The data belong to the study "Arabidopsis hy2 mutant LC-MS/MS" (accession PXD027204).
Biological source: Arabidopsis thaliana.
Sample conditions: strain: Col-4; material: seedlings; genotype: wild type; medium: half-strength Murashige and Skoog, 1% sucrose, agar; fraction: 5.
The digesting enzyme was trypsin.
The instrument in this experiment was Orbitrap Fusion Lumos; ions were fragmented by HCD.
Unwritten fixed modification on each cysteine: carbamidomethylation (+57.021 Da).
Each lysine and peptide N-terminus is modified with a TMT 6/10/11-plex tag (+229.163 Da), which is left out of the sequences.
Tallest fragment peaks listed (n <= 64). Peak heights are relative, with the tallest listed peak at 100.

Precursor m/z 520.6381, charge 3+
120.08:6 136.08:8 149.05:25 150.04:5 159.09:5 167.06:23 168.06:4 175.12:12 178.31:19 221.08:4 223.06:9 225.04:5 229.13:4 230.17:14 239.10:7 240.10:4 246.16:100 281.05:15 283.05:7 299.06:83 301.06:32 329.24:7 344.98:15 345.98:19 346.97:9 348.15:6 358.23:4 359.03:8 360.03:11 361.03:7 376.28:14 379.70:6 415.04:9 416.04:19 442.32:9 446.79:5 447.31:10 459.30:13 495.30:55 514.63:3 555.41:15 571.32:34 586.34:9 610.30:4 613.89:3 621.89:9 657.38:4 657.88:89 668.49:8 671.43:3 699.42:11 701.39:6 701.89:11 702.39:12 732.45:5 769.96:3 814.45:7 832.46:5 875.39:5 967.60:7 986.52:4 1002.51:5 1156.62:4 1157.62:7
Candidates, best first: {"VLLLPSDPLDAR + a sodium ion in place of a proton (+21.982 Da) (site open)": 0.90}
Assignments: 175.12: y_1, 229.13: y_2-NH3, 230.17: cleaved tag, 246.16: y_2, 329.24: b_1, 348.15: internal-D(+21.98)PL, 442.32: b_2, 514.63: prec-H2O³⁺, 555.41: b_3, 571.32: y_5, 668.49: b_4, 875.39: y_8-NH3